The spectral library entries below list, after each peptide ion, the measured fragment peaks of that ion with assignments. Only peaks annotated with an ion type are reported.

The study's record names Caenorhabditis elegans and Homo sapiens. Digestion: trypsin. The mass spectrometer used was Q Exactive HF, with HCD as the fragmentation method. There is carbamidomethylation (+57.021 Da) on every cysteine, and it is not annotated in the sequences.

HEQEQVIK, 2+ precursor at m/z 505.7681
72.08;30 (immonium V), 84.05;14 (immonium E-H2O), 84.08;45 (immonium K-NH3), 86.10;58 (immonium L/I), 101.07;10 (immonium Q), 101.11;6 (immonium K)
102.06;9 (immonium E), 110.07;95 (immonium H), 129.10;70 (y1-H2O), 130.09;55 (y1-NH3), 147.11;100 (y1), 239.11;11 (a2)
244.16;32 (y4++), 249.10;7 (b2-H2O), 260.20;23 (y2), 267.11;22 (b2), 326.64;11 (b5++), 377.16;8 (b3-H2O)
386.17;6 (int. QEQ), 395.17;5 (b3), 524.21;11 (b4), 652.27;32 (b5), 723.34;6 (a6), 751.34;19 (b6)
873.46;6 (y7)
ID confidence: high, 99%